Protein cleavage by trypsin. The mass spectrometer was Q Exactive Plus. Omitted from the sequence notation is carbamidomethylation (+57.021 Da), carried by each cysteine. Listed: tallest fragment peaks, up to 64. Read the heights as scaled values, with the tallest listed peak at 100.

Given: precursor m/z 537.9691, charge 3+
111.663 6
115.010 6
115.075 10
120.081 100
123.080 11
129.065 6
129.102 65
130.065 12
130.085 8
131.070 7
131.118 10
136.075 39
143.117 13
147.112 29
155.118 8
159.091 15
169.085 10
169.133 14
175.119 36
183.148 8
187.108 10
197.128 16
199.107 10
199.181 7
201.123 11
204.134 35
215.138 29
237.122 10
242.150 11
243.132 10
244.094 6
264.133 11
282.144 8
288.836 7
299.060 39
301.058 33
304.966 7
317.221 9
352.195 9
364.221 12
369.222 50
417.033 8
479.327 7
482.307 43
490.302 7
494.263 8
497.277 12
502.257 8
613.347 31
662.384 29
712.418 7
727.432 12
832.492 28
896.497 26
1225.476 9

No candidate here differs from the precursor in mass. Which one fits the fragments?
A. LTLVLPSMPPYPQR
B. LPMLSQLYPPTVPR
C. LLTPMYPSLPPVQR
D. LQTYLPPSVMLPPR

Best fit: D

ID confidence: firm, 99%
Peaks accounted for:
* 369.222 = y3
* 482.307 = y4
* 136.075 = immonium Y
* 175.119 = y1
* 613.347 = y5
* 896.497 = y8
* 497.277 = y9²⁺
* 264.133 = internal PPS-H2O
* 242.150 = b2
* 352.195 = y3-NH3
* 282.144 = internal PPS
* 712.418 = y6